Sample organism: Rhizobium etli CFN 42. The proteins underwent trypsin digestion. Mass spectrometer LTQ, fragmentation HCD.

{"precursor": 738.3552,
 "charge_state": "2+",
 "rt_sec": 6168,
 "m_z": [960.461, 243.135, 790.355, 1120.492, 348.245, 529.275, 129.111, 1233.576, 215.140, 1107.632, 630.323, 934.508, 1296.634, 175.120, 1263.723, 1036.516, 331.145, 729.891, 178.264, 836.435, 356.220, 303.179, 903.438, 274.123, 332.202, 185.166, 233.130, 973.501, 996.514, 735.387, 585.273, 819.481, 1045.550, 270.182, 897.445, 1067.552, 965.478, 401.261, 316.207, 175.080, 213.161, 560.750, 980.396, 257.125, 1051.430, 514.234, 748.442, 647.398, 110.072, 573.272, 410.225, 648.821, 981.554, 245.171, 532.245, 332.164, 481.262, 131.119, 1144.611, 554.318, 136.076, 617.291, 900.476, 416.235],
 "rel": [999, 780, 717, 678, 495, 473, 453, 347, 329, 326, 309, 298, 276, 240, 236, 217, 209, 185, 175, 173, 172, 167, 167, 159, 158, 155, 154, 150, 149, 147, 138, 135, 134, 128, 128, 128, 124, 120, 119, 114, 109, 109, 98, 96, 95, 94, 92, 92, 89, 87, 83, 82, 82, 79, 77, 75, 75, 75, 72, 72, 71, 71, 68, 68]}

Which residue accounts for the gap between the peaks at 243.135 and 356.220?
That is a gap of 113.085, so it matches leucine or isoleucine (L/I) (residue mass 113.084).

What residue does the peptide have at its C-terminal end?
Arginine [R].

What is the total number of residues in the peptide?
Its length is 12 residues.

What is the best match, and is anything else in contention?
IELC(cam)GLC(cam)TPEQR
Estimated confidence: 99%

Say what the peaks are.
175.120 y1; 215.140 a2; 243.135 b2; 274.123 internal LC(cam); 303.179 y2; 331.145 internal LC(cam)G; 356.220 b3; 529.275 y4; 560.750 y9^2; 573.272 b5; 617.291 y10^2; 630.323 y5; 790.355 y6; 903.438 y7; 960.461 y8; 1120.492 y9; 1233.576 y10

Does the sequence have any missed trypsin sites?
None.